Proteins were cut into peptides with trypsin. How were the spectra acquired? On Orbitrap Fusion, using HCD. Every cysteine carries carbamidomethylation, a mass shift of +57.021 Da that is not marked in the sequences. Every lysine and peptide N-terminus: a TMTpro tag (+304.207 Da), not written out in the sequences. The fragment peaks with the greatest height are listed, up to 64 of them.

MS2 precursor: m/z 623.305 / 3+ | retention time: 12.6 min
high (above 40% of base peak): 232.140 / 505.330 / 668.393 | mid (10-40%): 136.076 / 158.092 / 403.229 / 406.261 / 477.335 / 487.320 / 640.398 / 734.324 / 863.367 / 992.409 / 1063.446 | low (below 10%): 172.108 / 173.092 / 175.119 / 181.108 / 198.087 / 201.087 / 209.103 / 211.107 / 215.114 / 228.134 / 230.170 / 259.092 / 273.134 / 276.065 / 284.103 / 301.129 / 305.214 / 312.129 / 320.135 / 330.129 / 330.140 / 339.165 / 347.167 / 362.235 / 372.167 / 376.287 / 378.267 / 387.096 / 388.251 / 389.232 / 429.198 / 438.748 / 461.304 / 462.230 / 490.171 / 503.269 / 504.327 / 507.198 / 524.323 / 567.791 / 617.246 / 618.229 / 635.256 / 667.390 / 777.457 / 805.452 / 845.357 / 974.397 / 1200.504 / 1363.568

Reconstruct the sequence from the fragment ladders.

The precursor sits at m/z 623.305 with charge 3+, so the neutral mass is 1866.893 Da.

From the C-terminus, the y series, with water plus one proton (19.018) as its origin:
y1 175.119: +156.101 = R
y2 232.140: +57.021 = G
y3 347.167: +115.027 = D
y4 507.198: +160.031 = C(+57.02)
y5 635.256: +128.058 = Q
y6 734.324: +99.068 = V
y7 863.367: +129.043 = E
y8 992.409: +129.042 = E
y9 1063.446: +71.037 = A
y10 1200.504: +137.058 = H
y11 1363.568: +163.064 = Y
Step from the final y ion to the whole peptide (MH+): 504.33 = a gap, perhaps L/I + S, or T + V, after taking off the terminal +304.21

b series, read from the N-terminus, beginning at a proton (1.007):
b1 406.261: +405.254 = T with the terminal +304.21
b2 505.330: +99.069 = V
b3 668.393: +163.063 = Y
b4 805.452: +137.059 = H

Assigned peptide TVYHAEEVQCDGR, theoretical mass 1866.886 Da.

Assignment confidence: confident
Fragment matches:
  668.393 b3
  232.140 y2
  505.330 b2
  406.261 b1
  1063.446 y9
  136.076 immonium Y
  640.398 a3
  734.324 y6
  992.409 y8
  863.367 y7
  403.229 b4^2
  487.320 b2-H2O
  158.092 y1-NH3
  477.335 a2
  209.103 int. HA
  175.119 y1
  635.256 y5
  215.114 y2-NH3
  301.129 int. YH
  618.229 y5-NH3
  1200.504 y10
  507.198 y4
  438.748 b5^2
  201.087 int. AE
  330.129 int. AEE
  503.269 b6^2
  845.357 y7-H2O
  490.171 y4-NH3
  347.167 y3
  173.092 int. AE-CO
  974.397 y8-H2O
  617.246 y5-H2O
  273.134 int. YH-CO
  181.108 int. HA-CO
  567.791 b7^2
  305.214 whole tag
  378.267 a1
  805.452 b4
  228.134 int. VQ
  1363.568 y11
  777.457 a4
  372.167 int. YHA
  276.065 int. CD
  259.092 int. EE
  429.198 int. AEEV
  330.140 y3-NH3